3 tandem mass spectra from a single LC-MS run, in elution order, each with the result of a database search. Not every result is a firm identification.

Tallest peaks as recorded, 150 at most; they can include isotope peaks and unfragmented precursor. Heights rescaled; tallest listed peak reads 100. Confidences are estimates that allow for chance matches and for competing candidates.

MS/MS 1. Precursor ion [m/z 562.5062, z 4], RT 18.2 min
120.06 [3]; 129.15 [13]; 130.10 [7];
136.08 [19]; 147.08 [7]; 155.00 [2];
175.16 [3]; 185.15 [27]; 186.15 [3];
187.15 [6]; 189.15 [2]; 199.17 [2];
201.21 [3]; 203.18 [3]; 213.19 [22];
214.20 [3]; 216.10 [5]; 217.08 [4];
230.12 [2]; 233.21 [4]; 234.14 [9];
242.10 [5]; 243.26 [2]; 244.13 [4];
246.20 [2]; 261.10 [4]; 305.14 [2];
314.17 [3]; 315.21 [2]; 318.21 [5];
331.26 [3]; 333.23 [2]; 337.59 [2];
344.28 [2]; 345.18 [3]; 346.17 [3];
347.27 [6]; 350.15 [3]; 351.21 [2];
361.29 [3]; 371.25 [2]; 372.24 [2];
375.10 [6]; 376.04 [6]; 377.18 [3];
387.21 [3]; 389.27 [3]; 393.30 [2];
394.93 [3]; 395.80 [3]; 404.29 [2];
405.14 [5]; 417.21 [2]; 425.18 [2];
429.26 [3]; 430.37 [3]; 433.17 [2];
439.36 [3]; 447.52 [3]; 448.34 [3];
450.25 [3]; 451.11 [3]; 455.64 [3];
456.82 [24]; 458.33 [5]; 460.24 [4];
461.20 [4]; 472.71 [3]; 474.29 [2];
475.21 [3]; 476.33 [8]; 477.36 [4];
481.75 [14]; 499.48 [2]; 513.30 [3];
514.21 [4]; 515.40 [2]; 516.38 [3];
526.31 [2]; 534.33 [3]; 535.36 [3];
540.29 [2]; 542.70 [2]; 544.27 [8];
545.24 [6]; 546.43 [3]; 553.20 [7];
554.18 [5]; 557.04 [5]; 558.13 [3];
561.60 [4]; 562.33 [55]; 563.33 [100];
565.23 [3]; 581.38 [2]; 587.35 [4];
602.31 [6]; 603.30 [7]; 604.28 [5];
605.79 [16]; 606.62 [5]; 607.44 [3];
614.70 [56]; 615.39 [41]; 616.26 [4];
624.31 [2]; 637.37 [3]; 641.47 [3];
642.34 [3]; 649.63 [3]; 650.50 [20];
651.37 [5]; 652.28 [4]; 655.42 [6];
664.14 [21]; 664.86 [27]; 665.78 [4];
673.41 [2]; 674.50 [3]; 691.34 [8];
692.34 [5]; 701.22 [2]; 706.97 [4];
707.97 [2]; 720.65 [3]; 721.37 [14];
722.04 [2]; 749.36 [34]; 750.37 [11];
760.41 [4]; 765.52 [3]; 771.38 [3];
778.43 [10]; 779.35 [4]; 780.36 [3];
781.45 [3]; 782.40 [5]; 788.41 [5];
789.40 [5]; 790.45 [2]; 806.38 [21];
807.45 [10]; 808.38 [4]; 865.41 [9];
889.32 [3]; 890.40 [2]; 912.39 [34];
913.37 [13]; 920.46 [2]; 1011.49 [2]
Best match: KAN[+0.9840]DESNEHSDVIDSQELSK as its M+1 isotope
Confidence: 90%
Labelled peaks: 129.15 = y1-H2O, 147.08 = y1, 234.14 = y2, 347.27 = y3, 458.33 = y4-H2O, 476.33 = y4, 605.79 = b11-H2O²⁺, 614.70 = b11²⁺, 655.42 = b12-H2O²⁺, 664.14 = b12²⁺, 691.34 = y6, 760.41 = b7, 778.43 = b14²⁺, 788.41 = y7-H2O, 789.40 = y7-NH3, 790.45 = y7-NH3 isotope, 806.38 = y7, 807.45 = y7 isotope, 889.32 = b8

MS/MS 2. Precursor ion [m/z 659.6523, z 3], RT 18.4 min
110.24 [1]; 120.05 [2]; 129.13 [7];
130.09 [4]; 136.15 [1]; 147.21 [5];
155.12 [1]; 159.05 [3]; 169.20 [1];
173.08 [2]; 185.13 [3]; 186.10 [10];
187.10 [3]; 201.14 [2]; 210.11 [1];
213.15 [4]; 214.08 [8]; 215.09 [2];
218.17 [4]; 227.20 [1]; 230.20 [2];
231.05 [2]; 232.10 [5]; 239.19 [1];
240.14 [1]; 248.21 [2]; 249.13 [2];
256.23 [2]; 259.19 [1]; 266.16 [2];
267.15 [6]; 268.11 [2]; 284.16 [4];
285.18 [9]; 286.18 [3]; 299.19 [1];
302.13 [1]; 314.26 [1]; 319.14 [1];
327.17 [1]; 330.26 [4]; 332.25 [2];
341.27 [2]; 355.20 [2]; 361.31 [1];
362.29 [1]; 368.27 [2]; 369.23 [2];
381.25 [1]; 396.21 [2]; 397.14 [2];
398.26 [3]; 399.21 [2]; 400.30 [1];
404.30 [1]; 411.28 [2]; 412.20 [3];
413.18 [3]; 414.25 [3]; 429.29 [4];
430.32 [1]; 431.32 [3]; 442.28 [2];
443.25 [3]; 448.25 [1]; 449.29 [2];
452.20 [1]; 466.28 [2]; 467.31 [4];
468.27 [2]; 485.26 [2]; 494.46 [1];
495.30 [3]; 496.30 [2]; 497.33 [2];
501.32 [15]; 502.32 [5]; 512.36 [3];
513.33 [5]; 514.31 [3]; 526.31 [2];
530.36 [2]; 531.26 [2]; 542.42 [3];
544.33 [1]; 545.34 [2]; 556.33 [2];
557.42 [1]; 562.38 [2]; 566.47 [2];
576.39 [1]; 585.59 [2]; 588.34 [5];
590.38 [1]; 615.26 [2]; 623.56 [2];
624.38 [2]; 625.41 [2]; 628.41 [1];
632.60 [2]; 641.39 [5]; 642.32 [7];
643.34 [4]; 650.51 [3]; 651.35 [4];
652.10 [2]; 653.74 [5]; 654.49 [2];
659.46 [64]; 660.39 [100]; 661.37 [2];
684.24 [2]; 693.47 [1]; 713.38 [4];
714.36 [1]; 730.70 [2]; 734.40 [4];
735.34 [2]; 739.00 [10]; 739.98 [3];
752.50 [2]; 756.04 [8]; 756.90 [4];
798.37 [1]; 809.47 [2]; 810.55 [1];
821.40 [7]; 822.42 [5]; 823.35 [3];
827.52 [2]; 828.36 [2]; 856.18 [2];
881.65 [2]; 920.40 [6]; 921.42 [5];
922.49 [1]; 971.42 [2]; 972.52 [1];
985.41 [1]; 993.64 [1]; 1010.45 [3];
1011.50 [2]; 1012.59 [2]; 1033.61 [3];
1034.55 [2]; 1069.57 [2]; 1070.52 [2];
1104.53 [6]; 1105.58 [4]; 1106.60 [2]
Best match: HQ[+0.9840]TVPQN[+0.9840]TGGKNPDPWAK
Confidence: 75%
Other candidates: HQ[+0.9840]TVPQ[+0.9840]NTGGKNPDPWAK - 20%
Labelled peaks (best match): 129.13 = y1-H2O, 147.21 = y1, 159.05 = immonium W, 218.17 = y2, 239.19 = a2, 267.15 = b2, 368.27 = b3, 404.30 = y3, 467.31 = b4, 501.32 = y4, 502.32 = y4 isotope, 653.74 = precursor-H2O³⁺, 713.38 = y6, 714.36 = y6 isotope, 739.00 = b14²⁺, 756.04 = y14²⁺, 827.52 = y7, 856.18 = y16²⁺, 920.40 = y17²⁺, 1069.57 = y10, 1070.52 = y10 isotope

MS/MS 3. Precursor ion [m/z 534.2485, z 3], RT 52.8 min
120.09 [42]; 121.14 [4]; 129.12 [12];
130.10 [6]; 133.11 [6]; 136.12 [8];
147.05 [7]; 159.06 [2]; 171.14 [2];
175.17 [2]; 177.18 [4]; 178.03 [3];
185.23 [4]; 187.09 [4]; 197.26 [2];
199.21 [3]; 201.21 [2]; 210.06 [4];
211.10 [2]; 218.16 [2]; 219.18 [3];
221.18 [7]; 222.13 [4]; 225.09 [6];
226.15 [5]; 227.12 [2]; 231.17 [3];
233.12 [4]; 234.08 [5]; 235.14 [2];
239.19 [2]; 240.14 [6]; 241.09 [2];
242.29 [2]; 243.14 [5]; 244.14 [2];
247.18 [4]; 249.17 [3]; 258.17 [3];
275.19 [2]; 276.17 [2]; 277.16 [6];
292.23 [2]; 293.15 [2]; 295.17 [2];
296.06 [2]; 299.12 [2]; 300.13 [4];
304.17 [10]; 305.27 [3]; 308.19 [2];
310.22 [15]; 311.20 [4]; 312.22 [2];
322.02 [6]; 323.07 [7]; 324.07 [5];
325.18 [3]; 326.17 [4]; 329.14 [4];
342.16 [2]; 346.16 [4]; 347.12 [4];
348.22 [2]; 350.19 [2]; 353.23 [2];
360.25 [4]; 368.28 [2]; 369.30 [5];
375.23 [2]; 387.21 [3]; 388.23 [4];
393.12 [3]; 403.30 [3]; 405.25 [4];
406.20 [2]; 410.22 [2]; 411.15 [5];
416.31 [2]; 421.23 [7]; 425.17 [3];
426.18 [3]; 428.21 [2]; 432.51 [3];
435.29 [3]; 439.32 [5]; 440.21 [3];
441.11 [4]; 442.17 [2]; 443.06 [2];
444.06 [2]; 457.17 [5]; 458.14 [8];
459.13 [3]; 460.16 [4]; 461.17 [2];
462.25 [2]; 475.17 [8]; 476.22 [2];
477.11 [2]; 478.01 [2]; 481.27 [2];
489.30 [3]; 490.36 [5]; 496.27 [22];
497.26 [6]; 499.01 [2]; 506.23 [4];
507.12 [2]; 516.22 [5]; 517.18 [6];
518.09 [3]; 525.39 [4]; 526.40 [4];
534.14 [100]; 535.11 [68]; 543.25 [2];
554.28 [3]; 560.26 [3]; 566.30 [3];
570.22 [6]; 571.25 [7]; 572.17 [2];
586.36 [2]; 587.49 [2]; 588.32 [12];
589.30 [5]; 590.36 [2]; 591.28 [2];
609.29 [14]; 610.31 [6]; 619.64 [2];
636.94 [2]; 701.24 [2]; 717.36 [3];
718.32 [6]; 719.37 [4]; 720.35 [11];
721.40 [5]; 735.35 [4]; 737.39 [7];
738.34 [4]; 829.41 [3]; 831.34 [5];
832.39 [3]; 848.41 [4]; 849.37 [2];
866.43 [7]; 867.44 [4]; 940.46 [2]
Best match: QNCELFEQLGEYK
Confidence: 99%
Labelled peaks: 120.09 = immonium F, 129.12 = y1-H2O, 136.12 = immonium Y, 147.05 = y1, 225.09 = b2-H2O, 243.14 = b2, 310.22 = y2, 329.14 = b3-NH3, 346.16 = b3, 369.30 = y6²⁺, 421.23 = y3-H2O, 439.32 = y3, 457.17 = b4-H2O, 458.14 = b4-NH3, 459.13 = b4-NH3 isotope, 475.17 = b4, 476.22 = b4 isotope, 496.27 = y4, 497.26 = y4 isotope, 560.26 = a5, 570.22 = b5-H2O, 571.25 = b5-NH3, 572.17 = b5-NH3 isotope, 588.32 = b5, 589.30 = b5 isotope, 609.29 = y5, 610.31 = y5 isotope, 735.35 = b6, 737.39 = y6, 738.34 = y6 isotope, 866.43 = y7, 867.44 = y7 isotope

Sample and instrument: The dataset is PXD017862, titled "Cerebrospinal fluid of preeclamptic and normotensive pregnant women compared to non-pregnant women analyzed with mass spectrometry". The sample under study is from Homo sapiens. Sample conditions: material: cerebrospinal fluid. Enzyme used for proteolysis: trypsin. Fragmentation by HCD; spectra measured on Orbitrap Fusion Lumos. Fragment tolerance: 0.5 m/z.